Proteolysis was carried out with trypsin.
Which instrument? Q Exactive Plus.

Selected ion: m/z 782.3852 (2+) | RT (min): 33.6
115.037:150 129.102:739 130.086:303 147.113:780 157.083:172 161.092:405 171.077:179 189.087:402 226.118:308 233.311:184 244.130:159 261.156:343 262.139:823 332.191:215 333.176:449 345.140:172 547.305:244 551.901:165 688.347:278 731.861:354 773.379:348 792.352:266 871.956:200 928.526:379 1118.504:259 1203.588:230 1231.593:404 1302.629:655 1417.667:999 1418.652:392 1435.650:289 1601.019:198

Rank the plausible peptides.
TSSSSADRPQTLAN(deam)K, secure

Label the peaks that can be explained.
b(14) = 1417.667; y(2) = 262.139; y(1) = 147.113; y(1)-H2O = 129.102; b(13) = 1302.629; y(3) = 333.176; a(2) = 161.092; b(12) = 1231.593; b(2) = 189.087; y(8) = 928.526; y(14)^2 = 731.861; precursor-H2O^2 = 773.379; internal PQ = 226.118; y(1)-NH3 = 130.086; y(13)^2 = 688.347; b(8) = 792.352; b(11) = 1118.504; y(5) = 547.305; b(2)-H2O = 171.077; b(4)-H2O = 345.140; y(2)-H2O = 244.130

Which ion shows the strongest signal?
At m/z 1417.667 the ion is b(14), which denotes the first 14 residues (TSSSSADRPQTLAN), charge 1+.

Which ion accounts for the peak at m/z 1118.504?
The ion b(11) gives the peak at m/z 1118.504; it corresponds to the first 11 residues (TSSSSADRPQT), charge 1+.

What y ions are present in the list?
y1, y2, y3, y5, y8, y13 and y14.

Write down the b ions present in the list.
b2, b8, b11, b12, b13 and b14.